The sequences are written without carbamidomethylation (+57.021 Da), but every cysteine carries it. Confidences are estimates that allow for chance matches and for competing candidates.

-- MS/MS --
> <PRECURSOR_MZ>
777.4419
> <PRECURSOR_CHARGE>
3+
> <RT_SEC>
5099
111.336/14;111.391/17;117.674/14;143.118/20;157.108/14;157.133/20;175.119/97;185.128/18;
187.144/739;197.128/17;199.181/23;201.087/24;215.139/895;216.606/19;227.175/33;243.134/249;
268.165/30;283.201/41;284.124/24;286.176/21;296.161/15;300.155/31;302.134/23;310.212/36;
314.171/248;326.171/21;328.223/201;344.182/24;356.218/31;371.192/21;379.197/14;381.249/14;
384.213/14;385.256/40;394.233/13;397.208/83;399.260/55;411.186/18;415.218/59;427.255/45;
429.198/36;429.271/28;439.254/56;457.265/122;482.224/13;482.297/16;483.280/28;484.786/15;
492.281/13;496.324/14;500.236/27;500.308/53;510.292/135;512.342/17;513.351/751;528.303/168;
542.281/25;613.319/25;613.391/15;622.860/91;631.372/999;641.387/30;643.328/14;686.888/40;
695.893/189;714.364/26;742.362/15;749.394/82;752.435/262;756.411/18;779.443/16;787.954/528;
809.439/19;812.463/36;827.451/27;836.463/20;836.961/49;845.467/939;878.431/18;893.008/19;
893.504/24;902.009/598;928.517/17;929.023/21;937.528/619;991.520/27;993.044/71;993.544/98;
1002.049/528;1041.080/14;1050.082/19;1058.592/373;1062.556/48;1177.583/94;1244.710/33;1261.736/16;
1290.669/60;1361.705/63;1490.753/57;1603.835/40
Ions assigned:
mz,ion
175.119,y(1) +R
385.256,y(3) +PL
513.351,y(4) +K
812.463,y(7) +PSD
484.786,y(8)++ +R
1261.736,y(11) +PPV
631.372,y(11)++
695.893,y(12)++ +E
752.435,y(13)++ +I
787.954,y(14)++ +A
845.467,y(15)++ +D
902.009,y(16)++ +I
937.528,y(17)++ +A
1002.049,y(18)++ +E
1058.592,y(19)++ +L
215.139,b(2) +TL
328.223,b(3) +L
457.265,b(4) +E
528.303,b(5) +A
641.387,b(6) +I
756.411,b(7) +D
827.451,b(8) +A
157.108,y(1)-H2O
496.324,y(4)-NH3
1244.710,y(11)-NH3
622.860,y(11)-NH3++
686.888,y(12)-H2O++
779.443,y(14)-NH3++
836.463,y(15)-H2O++
836.961,y(15)-NH3++
893.008,y(16)-H2O++
893.504,y(16)-NH3++
928.517,y(17)-H2O++
929.023,y(17)-NH3++
993.044,y(18)-H2O++
993.544,y(18)-NH3++
1050.082,y(19)-NH3++
197.128,b(2)-H2O
310.212,b(3)-H2O
439.254,b(4)-H2O
510.292,b(5)-H2O
809.439,b(8)-H2O
187.144,a(2)
429.271,a(4)
500.308,a(5)
613.391,a(6)
157.133,internal AI-CO
185.128,internal AI
199.181,internal LL-CO
201.087,internal EA
227.175,internal LL
243.134,internal LE
296.161,internal LEA-H2O
300.155,internal AID
314.171,internal LEA
356.218,internal LLE
371.192,internal AIDA
427.255,internal LLEA
429.198,internal EAID
Possible sequences:
1) TLLEAIDAIEPPVRPSDKPLR - almost certain, 99%
Modified residues: none
Elemental formula: C104H176N28O32
Calculated monoisotopic mass: 2329.3005 Da
Precursor mass error: +1.4 ppm
Cleavages seen: 14 of 20
Neutral mass: 2329.304 Da
Residues the ladder does not order: T1-L2, P11-V13, P15-D17, P19-L20

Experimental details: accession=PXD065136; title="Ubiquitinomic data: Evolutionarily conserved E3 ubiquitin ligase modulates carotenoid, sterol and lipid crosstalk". The sample was prepared from Phaffia rhodozyma. Sample conditions: strain: CBS 6938; genotype: wild type; material: cells; time: 12 h culture; extract: K-ε-GG ubiquitin remnant peptide enrichment. Cleavage enzyme: trypsin. The spectra come from Q Exactive HF-X, and fragmentation was by HCD.